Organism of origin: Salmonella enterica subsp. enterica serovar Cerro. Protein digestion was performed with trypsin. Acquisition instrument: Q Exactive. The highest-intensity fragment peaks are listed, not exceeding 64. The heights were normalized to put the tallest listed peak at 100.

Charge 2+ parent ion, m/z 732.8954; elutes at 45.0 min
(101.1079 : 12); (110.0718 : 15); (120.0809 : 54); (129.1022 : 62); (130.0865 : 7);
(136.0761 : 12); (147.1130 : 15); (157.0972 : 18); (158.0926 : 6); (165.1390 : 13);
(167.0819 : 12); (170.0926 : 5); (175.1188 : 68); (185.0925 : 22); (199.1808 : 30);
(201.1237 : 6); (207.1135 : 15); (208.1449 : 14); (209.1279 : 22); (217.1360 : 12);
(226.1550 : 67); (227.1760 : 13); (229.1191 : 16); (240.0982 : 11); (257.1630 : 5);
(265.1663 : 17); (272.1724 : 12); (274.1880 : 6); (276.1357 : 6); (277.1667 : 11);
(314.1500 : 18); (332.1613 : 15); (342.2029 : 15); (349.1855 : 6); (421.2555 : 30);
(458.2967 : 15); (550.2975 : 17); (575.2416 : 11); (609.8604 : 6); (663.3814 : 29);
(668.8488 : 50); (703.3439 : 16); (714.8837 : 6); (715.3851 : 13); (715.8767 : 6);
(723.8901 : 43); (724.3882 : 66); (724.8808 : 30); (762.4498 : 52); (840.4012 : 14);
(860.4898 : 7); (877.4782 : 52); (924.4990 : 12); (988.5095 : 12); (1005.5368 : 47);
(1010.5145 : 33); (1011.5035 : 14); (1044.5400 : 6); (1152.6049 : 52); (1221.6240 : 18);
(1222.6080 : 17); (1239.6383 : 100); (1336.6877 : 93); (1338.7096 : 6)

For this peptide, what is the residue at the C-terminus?
R, that is, arginine.

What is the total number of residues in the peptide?
It contains 12 residues.

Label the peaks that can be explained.
175.12 y1; 274.19 y2; 421.26 y3; 550.30 y4; 663.38 y5; 762.45 y6; 877.48 y7; 1005.54 y8; 1152.60 y9; 1239.64 y10; 1336.69 y11; 668.85 y11^2; 226.16 b2; 703.34 b6; 1044.54 b9; 158.09 y1-17; 257.16 y2-17; 988.51 y8-17; 1221.62 y10-18; 1222.61 y10-17; 208.14 b2-18; 209.13 b2-17; 101.11 a1; 723.89 p-18^2; 724.39 p-17^2; 157.10 int(PS-28); 167.08 int(PS-18); 185.09 int(PS); 276.14 int(FQ); 314.15 int(PSF-18); 332.16 int(PSF); 342.20 int(VLE); 120.08 immonium F

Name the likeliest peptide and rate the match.
* KPSFQDVLEFVR	very strong

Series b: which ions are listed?
b2, b6 and b9.

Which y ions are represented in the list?
y1, y2, y3, y4, y5, y6, y7, y8, y9, y10 and y11.

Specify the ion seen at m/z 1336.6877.
m/z 1336.6877 is labelled y11, which refers to the last 11 residues (PSFQDVLEFVR), charge 1+.